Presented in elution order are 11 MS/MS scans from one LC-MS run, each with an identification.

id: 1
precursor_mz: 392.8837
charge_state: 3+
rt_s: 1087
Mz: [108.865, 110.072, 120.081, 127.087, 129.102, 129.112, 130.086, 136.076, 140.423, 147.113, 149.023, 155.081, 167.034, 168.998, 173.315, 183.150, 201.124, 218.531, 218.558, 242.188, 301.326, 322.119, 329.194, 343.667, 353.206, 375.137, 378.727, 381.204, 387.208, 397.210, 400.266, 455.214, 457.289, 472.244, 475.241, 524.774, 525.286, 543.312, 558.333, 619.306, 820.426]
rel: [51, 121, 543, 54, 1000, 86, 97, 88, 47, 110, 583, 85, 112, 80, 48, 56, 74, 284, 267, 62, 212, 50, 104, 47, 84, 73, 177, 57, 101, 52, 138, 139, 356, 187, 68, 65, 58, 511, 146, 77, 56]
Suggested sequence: KVEDFTGPRK
Confidence in the match: confident
PTMs: none; Calculated monoisotopic mass: 1175.6299 Da; Matched intensity: 49%; Protein: Adipocyte-related X-chromosome expressed sequence 1 (Arxes1, C0HK79); Residues the ladder does not order: P8-R9
Annotated peaks: y1-H2O (129.102), imm F (120.081), y4 (457.289), b4 (472.244), y5 (558.333), b4-NH3 (455.214), y3 (400.266), y1 (147.113), parent-NH3+++ (387.208), y1-NH3 (130.086), imm R (129.112), y6++ (353.206), b5 (619.306), y8++ (475.241), y9++ (524.774), y7 (820.426)

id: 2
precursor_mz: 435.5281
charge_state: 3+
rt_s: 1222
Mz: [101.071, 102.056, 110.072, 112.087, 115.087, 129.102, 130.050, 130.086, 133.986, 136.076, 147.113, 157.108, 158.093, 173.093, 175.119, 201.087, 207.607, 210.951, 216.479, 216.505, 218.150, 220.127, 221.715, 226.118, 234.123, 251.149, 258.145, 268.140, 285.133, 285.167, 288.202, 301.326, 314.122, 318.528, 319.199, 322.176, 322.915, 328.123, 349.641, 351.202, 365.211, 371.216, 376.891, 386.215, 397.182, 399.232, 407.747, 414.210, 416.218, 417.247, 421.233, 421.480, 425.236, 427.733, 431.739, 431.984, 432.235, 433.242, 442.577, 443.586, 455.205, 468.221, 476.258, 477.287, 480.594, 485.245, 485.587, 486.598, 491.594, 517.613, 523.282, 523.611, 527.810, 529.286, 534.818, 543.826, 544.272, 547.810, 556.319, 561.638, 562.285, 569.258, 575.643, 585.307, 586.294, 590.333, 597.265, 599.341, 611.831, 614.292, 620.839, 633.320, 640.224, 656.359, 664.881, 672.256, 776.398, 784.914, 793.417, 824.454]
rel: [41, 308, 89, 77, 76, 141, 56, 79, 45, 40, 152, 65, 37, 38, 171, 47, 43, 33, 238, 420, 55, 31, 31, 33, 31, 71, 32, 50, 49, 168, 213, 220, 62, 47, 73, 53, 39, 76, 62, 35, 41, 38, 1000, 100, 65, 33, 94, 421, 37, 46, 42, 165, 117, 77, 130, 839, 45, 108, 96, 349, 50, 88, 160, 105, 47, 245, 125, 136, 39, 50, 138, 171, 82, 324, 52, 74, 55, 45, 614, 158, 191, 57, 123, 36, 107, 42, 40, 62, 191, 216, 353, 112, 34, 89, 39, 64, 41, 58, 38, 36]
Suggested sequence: IHM[+15.9949]GNCAENTAK
Confidence in the match: probable
PTMs: oxidation on M3; Calculated monoisotopic mass: 1303.5649 Da; Matched intensity: 15%; Protein: Acetyl-CoA acetyltransferase, mitochondrial (Acat1, Q8QZT1); Residues the ladder does not order: I1-H2, M3-G4
Annotated peaks: imm E (102.056), y5 (562.285), y1 (147.113), y1-H2O (129.102), y6 (633.320), y4 (433.242), imm H (110.072), y1-NH3 (130.086), b6-NH3++ (328.123), y3 (319.199), b2 (251.149), b6 (672.256), b5 (569.258), y5-H2O (544.272), y2 (218.150), b4 (455.205), b5++ (285.133), y4-NH3 (416.218)

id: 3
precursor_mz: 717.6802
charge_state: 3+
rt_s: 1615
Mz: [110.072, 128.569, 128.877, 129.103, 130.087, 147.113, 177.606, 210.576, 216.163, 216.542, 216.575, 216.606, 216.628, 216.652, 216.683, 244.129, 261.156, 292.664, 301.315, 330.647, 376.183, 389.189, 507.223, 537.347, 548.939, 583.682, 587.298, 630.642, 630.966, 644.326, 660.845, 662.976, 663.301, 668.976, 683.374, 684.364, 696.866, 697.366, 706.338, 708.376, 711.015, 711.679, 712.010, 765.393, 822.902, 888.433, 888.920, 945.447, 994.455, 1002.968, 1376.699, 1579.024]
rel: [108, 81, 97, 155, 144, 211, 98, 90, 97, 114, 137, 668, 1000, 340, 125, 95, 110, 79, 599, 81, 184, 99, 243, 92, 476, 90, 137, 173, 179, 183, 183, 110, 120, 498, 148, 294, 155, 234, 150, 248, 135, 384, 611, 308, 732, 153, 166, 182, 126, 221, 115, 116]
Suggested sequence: RYLSAQRESTSIHDMNDK
Confidence in the match: probable
PTMs: none; Calculated monoisotopic mass: 2150.0175 Da; Matched intensity: 36%; Protein: Liprin-alpha-2 (Ppfia2, Q8BSS9); Residues the ladder does not order: R1-I12
Annotated peaks: b14++ (822.902), parent-NH3+++ (712.010), parent-H2O+++ (711.679), b13++ (765.393), y4 (507.223), b12++ iso1 (697.366), b17++ (1002.968), y1 (147.113), y3 (376.183), b16++ (945.447), y1-H2O (129.103), b12++ (696.866), b15++ (888.433), y1-NH3 (130.087), b17-NH3++ (994.455), imm H (110.072), y2-H2O (244.129)

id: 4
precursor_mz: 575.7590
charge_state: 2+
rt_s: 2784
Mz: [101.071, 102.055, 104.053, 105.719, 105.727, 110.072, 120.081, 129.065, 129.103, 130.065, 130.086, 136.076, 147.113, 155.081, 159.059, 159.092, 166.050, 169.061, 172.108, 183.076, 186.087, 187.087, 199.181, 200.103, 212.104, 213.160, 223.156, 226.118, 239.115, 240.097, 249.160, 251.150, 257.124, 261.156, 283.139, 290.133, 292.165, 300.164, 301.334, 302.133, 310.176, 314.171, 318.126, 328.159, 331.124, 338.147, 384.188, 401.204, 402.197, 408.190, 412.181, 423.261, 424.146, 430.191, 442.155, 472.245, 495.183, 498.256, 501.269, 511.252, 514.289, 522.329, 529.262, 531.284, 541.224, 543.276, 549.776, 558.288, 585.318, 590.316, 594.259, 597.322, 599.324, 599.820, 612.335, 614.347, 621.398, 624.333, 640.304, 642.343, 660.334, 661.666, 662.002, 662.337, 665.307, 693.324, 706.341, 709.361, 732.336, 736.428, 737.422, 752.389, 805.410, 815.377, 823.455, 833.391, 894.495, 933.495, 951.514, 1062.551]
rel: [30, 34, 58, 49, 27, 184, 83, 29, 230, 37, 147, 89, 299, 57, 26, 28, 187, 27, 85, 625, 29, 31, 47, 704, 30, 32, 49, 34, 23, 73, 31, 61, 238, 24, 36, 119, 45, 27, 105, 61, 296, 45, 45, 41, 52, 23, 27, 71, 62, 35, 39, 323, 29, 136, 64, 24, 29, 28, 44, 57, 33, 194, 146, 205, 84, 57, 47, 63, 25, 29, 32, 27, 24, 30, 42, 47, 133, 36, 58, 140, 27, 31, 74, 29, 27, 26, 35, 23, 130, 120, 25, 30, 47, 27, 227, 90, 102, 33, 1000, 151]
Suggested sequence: MWTPTEEEK
Confidence in the match: probable
PTMs: none; Calculated monoisotopic mass: 1149.5012 Da; Matched intensity: 13%; Protein: Dedicator of cytokinesis protein 3 (Dock3, Q8CIQ7); Residues the ladder does not order: M1-W2, P4-E8
Annotated peaks: y1 (147.113), y1-H2O (129.103), y1-NH3 (130.086), y6 (732.336), a2 (290.133), y7 (833.391), imm M (104.053), b2 (318.126), y7-H2O++ (408.190), imm E (102.055), imm W (159.092), y7-H2O (815.377)
Probable co-eluting peptide: AQGASDVVLYK (2+, m/z 575.81): b2 (200.103), b3 (257.124), y2 (310.176), b4 (328.159), y3 (423.261), y4 (522.329), y5 (621.398), y6 (736.428), y7 (823.455), y8 (894.495), y9 (951.514)

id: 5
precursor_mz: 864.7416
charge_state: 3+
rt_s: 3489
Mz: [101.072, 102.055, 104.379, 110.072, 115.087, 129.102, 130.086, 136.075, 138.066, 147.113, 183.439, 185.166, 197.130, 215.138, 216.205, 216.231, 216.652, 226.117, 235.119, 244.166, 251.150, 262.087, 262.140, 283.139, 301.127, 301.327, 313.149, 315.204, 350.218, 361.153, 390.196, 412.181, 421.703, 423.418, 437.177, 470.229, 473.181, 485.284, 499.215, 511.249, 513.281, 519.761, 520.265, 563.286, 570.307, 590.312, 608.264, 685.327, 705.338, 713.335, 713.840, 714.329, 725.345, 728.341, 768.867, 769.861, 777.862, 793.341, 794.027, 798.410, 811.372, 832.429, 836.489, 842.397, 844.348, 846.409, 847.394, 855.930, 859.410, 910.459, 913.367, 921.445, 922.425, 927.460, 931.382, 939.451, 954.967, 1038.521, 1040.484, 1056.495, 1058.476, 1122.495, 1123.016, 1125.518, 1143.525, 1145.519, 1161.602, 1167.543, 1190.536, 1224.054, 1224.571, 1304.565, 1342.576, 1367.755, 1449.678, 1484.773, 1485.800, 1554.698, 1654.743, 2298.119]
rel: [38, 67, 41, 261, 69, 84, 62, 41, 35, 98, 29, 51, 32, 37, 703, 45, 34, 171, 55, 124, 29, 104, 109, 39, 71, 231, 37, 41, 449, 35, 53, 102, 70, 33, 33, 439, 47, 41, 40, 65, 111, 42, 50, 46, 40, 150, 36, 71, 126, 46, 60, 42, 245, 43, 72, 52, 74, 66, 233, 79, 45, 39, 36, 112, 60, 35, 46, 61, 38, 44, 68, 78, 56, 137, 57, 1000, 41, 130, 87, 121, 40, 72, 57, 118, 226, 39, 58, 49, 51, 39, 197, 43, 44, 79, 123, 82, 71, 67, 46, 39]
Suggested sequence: VLHYGDLEESPQGEVPHDSLQDK
Confidence in the match: confident
PTMs: none; Calculated monoisotopic mass: 2591.2140 Da; Matched intensity: 67%; Protein: Engulfment and cell motility protein 1 (Elmo1, Q8BPU7); Residues the ladder does not order: V1-L2, P11-Q12, S19-L20
Annotated peaks: y8 (939.451), b3 (350.218), y8++ (470.229), imm H (110.072), y13++ (725.345), y21+++ (794.027), b10 (1143.525), y11 (1224.571), int(PQ) (226.117), y5 (590.312), b8 (927.460), y9 (1038.521), y6 (705.338), y13 (1449.678), b9 (1056.495), b10-H2O (1125.518), y7 (842.397), b4 (513.281), y2 (262.140), int(PQGE) (412.181), y1 (147.113), y19++ (1040.484), y1-H2O (129.102), b7 (798.410), y8-H2O (921.445), b14++ (777.862), y14++ (768.867), b6 (685.327), int(HY) (301.127), y7++ (421.703), b14 (1554.698), imm E (102.055), y9-NH3++ (511.249), y1-NH3 (130.086), b13++ iso1 (713.840), y8-NH3 (922.425), int(PH) (235.119), y3 (390.196), y21++ (1190.536), a2 (185.166), y9++ iso1 (520.265), y10 (1167.543), b13++ (713.335), y9++ (519.761), imm Y (136.075), a4 (485.284), b5 (570.307), int(PQG) (283.139), imm Q (101.072), int(SPQ) (313.149), int(PHDS) (437.177), int(VP) (197.130), int(LH) (251.150)

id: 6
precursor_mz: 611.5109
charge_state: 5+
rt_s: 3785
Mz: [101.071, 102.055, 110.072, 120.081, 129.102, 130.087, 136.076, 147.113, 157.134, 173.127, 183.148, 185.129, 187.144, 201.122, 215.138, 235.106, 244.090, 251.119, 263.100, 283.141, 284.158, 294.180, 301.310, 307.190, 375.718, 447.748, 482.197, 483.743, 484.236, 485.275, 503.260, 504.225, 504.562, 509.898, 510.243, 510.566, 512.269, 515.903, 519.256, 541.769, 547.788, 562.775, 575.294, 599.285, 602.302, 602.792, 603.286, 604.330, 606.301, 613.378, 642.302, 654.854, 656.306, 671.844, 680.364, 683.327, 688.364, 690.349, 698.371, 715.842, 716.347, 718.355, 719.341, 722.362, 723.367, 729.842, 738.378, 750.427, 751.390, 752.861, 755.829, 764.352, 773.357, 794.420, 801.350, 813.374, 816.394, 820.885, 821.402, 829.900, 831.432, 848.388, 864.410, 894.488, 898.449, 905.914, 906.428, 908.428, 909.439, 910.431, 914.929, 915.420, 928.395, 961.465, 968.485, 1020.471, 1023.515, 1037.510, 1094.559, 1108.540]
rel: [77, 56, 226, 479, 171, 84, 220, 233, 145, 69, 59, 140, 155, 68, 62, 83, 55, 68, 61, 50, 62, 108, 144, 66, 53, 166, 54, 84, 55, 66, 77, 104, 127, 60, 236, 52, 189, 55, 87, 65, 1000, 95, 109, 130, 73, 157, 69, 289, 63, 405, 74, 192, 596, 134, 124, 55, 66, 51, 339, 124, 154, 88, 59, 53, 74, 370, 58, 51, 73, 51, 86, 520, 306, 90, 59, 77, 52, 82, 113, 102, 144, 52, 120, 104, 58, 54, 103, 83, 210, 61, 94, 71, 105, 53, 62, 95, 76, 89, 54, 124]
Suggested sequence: FRTPSELHNDNFSLSTIAEGSHPNVRK
Confidence in the match: confident
PTMs: none; Calculated monoisotopic mass: 3052.5115 Da; Matched intensity: 60%; Protein: Chondroitin sulfate proteoglycan 5 (Cspg5, Q71M36); Residues the ladder does not order: F1-E6, G20-S21, P23-R26
Annotated peaks: y10++ (547.788), b11++ (656.306), b13-H2O++ (764.352), imm F (120.081), y5 (613.378), b12++ (729.842), y13++ (698.371), b13++ (773.357), y11++ (604.330), y1 (147.113), imm H (110.072), y12++ (654.854), y9++ (512.269), y1-H2O (129.102), y8++ (447.748), int(TI-CO) (187.144), int(IA-CO) (157.134), b7 (831.432), int(IA) (185.129), b10++ (599.285), b15-H2O++ (864.410), y8 (894.488), b14++ (829.900), b16-H2O++ (914.929), b6 (718.355), y1-NH3 (130.087), int(FS) (235.106), b14-H2O++ (820.885), y9-H2O++ (503.260), b16-NH3++ (915.420), int(SL-CO) (173.127), int(SL) (201.122), y5++ (307.190), b9++ (541.769), int(TI) (215.138), b8 (968.485), imm E (102.055), b13+++ (515.903), y10 (1094.559), y6++ (375.718), y6 (750.427)

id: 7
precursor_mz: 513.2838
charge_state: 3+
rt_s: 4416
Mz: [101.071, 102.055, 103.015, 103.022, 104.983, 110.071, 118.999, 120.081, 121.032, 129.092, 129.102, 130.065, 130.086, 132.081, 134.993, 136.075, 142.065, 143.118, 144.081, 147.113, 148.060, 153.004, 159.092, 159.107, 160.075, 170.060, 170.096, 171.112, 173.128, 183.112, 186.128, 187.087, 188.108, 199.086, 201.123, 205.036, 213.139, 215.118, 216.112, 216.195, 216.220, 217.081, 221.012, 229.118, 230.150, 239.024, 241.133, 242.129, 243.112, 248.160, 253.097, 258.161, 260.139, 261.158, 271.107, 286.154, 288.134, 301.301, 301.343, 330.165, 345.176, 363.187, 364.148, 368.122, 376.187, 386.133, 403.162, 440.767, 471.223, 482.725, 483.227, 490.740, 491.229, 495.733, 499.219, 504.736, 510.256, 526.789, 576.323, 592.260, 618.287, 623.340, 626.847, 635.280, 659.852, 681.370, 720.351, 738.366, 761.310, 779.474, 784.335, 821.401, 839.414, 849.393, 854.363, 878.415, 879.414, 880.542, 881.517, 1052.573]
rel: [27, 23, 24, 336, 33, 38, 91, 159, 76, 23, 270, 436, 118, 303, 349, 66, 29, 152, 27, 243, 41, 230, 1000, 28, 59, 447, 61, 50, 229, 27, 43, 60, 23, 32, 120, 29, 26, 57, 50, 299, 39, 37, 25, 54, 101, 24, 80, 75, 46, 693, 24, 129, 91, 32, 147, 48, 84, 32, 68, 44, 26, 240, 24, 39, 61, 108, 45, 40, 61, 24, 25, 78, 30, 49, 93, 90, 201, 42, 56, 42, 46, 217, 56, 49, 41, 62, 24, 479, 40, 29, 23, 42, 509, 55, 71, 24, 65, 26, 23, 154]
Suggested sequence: WVTVGDTSLRIYK
Confidence in the match: confident
PTMs: none; Calculated monoisotopic mass: 1536.8300 Da; Matched intensity: 20%; Protein: B-cell CLL/lymphoma 7 protein family member A (Bcl7a, Q9CXE2); Residues the ladder does not order: W1-V2, G5-D6, S8-Y12
Annotated peaks: imm W (159.092), y1-H2O (129.102), y1 (147.113), y9 (1052.573), a2 (258.161), y1-NH3 (130.086), imm Y (136.075), y11++ (626.847), y10++ (576.323), b2 (286.154), y9++ (526.789), y7++ (440.767), y6 (779.474)
Probable co-eluting peptide: WTDLFDTK (2+, m/z 513.25): y2 (248.160), b2 (288.134), y3 (363.187), b3 (403.162), y4 (510.256), y5 (623.340), y6 (738.366), y7 (839.414)

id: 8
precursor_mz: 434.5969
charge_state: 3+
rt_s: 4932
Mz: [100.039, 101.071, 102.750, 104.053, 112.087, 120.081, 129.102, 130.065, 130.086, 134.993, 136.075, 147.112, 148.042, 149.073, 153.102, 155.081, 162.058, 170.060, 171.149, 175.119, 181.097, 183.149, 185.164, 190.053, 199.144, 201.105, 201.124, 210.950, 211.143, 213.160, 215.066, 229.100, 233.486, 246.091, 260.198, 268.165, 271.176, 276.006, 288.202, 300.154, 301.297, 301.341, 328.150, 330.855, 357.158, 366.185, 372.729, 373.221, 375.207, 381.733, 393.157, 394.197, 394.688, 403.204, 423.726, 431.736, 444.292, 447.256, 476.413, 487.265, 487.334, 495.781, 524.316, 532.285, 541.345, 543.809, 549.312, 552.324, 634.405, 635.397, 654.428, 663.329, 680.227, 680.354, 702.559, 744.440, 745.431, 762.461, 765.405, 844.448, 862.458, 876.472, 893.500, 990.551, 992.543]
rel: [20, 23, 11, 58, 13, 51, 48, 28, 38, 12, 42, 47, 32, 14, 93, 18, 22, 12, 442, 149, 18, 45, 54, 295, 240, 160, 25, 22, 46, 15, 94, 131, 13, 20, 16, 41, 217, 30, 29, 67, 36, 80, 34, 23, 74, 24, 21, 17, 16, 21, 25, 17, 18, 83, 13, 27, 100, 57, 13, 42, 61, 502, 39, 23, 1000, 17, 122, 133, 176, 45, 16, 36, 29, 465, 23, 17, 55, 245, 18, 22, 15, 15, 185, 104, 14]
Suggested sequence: VVLPMQFARLK
Confidence in the match: confident
PTMs: none; Calculated monoisotopic mass: 1300.7689 Da; Matched intensity: 39%; Protein: Trafficking protein particle complex subunit 10 (Trappc10, Q3TLI0); Residues the ladder does not order: A8-R9
Annotated peaks: y8++ (495.781), a2 (171.149), y6 (762.461), b2 (199.144), y7 (893.500), y5 (634.405), y9++ (552.324), y8 (990.551), int(PMQ) (357.158), y4 (487.334), imm M (104.053), y7++ (447.256), y6-NH3 (745.431), imm F (120.081), y1-H2O (129.102), y1 (147.112), y8-NH3++ (487.265), y1-NH3 (130.086), y8+++ (330.855), imm Q (101.071), y6++ (381.733), y6-NH3++ (373.221), y9-NH3++ (543.809), y2 (260.198), y7-NH3 (876.472), imm R-NH3 (112.087)

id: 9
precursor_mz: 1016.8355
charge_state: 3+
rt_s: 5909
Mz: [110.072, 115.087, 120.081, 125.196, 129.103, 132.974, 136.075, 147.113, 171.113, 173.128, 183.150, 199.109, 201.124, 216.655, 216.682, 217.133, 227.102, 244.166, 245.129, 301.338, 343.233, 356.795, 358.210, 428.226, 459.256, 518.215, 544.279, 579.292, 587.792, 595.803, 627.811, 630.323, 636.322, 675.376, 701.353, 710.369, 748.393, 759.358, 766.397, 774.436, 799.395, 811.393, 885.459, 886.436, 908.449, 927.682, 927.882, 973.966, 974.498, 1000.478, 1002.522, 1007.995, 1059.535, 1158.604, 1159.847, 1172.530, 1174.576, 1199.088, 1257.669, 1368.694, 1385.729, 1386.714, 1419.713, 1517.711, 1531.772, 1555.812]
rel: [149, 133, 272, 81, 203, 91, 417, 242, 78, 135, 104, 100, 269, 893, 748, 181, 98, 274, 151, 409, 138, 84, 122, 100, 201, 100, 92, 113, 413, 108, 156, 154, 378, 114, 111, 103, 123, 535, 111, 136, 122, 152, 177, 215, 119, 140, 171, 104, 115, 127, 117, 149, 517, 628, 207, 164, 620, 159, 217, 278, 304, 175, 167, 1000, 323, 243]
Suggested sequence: SLYPDRVTQNPFIPTFGDDQCLLHGSK
Confidence in the match: probable
PTMs: none; Calculated monoisotopic mass: 3047.4811 Da; Matched intensity: 42%; Protein: Glutamate receptor ionotropic, NMDA 2B (Grin2b, Q01097); Residues the ladder does not order: S1-L2, Y3-N10, F12-I13, P14-F16, G17-D18, Q20-L23, H24-S26
Annotated peaks: y14 (1517.711), b10 (1174.576), y14++ (759.358), imm Y (136.075), b10++ (587.792), b11++ (636.322), b13 (1531.772), imm F (120.081), b2 (201.124), y1 (147.113), y1-H2O (129.103), int(FIPT) (459.256), y8 (885.459), y11 (1172.530), b11-NH3++ (627.811), imm H (110.072), a2 (173.128), y9 (1000.478), int(PFI) (358.210), b10-NH3++ (579.292), b12-NH3++ (701.353), b13++ (766.397), y4 (428.226)

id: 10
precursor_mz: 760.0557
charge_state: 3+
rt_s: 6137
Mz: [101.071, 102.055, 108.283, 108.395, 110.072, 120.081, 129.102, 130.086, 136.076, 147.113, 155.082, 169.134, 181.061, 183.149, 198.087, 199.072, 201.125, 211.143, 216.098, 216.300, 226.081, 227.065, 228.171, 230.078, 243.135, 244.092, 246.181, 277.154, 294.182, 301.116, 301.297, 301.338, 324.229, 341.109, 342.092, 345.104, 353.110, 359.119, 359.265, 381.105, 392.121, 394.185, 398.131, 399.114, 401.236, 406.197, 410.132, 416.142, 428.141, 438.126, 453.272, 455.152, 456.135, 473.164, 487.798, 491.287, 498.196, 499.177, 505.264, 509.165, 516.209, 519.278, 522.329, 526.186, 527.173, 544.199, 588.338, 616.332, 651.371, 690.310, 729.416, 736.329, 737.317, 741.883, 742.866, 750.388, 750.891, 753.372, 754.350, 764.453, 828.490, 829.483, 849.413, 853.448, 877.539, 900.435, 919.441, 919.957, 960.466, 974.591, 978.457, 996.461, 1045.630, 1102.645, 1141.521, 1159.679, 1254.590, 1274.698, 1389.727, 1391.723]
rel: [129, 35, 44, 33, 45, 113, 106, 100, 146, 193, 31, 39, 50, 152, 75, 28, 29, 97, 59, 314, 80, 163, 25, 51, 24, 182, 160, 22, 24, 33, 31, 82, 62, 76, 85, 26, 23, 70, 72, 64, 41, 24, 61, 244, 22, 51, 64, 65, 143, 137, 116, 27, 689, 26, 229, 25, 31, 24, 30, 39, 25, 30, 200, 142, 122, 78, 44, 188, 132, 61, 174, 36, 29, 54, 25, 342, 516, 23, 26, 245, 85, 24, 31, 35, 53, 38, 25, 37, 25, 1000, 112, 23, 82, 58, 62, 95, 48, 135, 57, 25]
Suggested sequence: RAAMMEPLIGFAHGQINFFK
Confidence in the match: probable
PTMs: none; Calculated monoisotopic mass: 2277.1551 Da; Matched intensity: 10%; Protein: DCC-interacting protein 13-beta (Appl2, Q8K3G9); Residues the ladder does not order: R1-E6, I9-H13, Q15-F18
Annotated peaks: y1 (147.113), imm Q (101.071), imm F (120.081), y1-H2O (129.102), y1-NH3 (130.086), b6 (690.310), b14++ (741.883), imm H (110.072), b8 (900.435), imm E (102.055), y7 (853.448), b7++ (394.185), y2 (294.182), y2-NH3 (277.154)
Probable co-eluting peptide: QDDGGAPILEYIVK (2+, m/z 759.40): b2 (244.092), y2 (246.181), b3 (359.119), y3 (359.265), b4 (416.142), b5 (473.164), y4 (522.329), b6 (544.199), y5 (651.371), y6 (764.453), y7 (877.539), y8 (974.591), b10 (996.461), y9 (1045.630), y11 (1159.679), y12 (1274.698), y13 (1389.727)

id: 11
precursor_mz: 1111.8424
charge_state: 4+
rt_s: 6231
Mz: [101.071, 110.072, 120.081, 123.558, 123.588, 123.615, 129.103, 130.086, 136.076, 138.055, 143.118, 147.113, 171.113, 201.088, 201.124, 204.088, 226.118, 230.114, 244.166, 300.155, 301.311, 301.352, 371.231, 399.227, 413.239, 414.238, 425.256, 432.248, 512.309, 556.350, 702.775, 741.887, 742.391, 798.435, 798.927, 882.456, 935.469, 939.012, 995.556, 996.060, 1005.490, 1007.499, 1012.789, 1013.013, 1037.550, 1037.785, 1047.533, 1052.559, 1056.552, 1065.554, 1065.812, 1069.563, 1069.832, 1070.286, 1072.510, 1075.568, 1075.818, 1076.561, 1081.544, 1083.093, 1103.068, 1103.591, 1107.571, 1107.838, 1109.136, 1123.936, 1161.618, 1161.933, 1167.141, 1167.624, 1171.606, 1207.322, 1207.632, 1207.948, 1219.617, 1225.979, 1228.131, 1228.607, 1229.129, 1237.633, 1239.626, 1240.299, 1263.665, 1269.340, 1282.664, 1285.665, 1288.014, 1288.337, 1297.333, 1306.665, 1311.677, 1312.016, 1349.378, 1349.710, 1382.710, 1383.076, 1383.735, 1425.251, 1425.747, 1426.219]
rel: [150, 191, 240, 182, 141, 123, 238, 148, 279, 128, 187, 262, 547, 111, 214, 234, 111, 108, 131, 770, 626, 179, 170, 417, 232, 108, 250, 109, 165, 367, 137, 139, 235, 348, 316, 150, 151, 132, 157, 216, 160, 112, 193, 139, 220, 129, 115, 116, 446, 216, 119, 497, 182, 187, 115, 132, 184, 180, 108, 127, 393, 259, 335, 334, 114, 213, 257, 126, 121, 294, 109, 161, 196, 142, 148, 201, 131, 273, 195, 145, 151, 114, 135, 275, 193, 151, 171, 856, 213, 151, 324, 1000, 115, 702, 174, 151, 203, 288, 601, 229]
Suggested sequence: VAEVLAGEGHLYSRIPALLNTQPMLQLEYTATDRHPQALK
Confidence in the match: probable
PTMs: none; Calculated monoisotopic mass: 4443.3373 Da; Matched intensity: 45%; Protein: Fatty acid synthase (Fasn, P19096); Residues the ladder does not order: V1-A2, G7-E8, G9-L11, S13-R14, P16-L18, N20-Q22, P23-T30, A31-D33, R34-H35, P36-L39
Annotated peaks: y35+++ iso1 (1312.016), b3 (300.155), y25++ iso1 (1425.747), b2 (171.113), y18++ (1056.552), b4 (399.227), y5 (556.350), b15++ (798.435), parent-NH3++++ (1107.571), y35+++ (1311.677), y25++ (1425.251), imm Y (136.076), y1 (147.113), b30+++ (1103.591), y7++ (425.256), y1-H2O (129.103), b14++ iso1 (742.391), int(AEVL) (413.239), b19++ iso1 (996.060), y32+++ (1225.979), imm H (110.072), a2 (143.118), b11 (1076.561), y12-H2O (1382.710), y34+++ (1288.014), a4 (371.231), b5 (512.309), b19++ (995.556), b12 (1239.626), imm Q (101.071), y1-NH3 (130.086), y21-NH3++ (1219.617), b14++ (741.887), b18++ (939.012), y21++ (1228.131), b22++ (1167.141), y18-H2O++ (1047.533), y36+++ (1349.378)

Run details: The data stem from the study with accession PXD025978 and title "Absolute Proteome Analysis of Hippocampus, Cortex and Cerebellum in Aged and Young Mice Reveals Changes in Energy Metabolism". Organism of origin: Mus musculus. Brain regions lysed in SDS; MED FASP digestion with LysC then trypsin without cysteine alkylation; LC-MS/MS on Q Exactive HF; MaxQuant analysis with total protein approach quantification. Sample conditions: strain: C57BL/10J; extract: SDS lysate, MED FASP LysC and trypsin digest. Proteolysis: trypsin. The spectra come from Q Exactive HF, and fragmentation was by HCD.